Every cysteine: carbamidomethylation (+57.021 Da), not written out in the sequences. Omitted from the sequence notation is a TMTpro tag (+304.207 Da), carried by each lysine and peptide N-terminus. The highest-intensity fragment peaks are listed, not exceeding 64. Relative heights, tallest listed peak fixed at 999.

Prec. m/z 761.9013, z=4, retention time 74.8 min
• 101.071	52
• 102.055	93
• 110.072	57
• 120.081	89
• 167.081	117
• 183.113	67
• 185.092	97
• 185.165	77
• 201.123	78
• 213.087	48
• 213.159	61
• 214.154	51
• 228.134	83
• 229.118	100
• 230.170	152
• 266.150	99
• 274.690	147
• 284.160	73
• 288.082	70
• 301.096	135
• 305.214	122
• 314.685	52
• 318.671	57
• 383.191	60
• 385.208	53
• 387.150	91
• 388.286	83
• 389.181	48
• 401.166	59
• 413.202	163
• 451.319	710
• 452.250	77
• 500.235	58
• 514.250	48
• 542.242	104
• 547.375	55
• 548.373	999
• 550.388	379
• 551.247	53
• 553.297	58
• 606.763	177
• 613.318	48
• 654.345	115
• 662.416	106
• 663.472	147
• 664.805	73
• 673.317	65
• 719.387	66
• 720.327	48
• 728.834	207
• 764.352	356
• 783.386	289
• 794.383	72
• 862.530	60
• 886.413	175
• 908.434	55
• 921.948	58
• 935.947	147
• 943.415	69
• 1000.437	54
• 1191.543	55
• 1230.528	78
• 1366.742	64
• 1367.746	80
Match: M[+15.9949]TTECGTEVQIVGDDLLVTNPK
How sure: 99%
Modified residues: oxidation on M1
Molecular formula: C117[13C]14H220N28[15N]4O45S2
Mass error: +1.9 ppm
Backbone bonds with an ion: 11 of 21
Observed mass: 3043.576 Da
Order not shown by the fragments: T7-E8, V9-L17, V18-T19
Ion assignments: 548.373 (y2+) | 451.319 (y1+) | 783.386 (b4+) | 274.690 (y2++) | 305.214 (whole tag) | 654.345 (b3+) | 662.416 (y3+) | 102.055 (Imm-E) | 387.150 (int VGDD) | 1230.528 (b8+) | 452.250 (b1+) | 288.082 (int GDD) | 943.415 (b5+) | 719.387 (b4-CH4SO+) | 862.530 (y5+) | 401.166 (int GDDL) | 553.297 (b2+) | 1000.437 (b6+) | 385.208 (int IVGD) | 101.071 (Imm-Q)

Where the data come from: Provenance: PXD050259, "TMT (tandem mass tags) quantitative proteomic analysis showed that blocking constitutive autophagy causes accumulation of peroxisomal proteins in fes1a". Source organism: Arabidopsis thaliana. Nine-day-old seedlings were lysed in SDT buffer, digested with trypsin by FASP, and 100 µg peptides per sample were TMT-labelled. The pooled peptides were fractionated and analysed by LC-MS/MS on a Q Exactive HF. Recorded for this sample: material: seedlings; medium: MS solid medium. Peptides were generated by digestion with trypsin. Fragmentation was carried out by HCD, with Q Exactive HF as the instrument.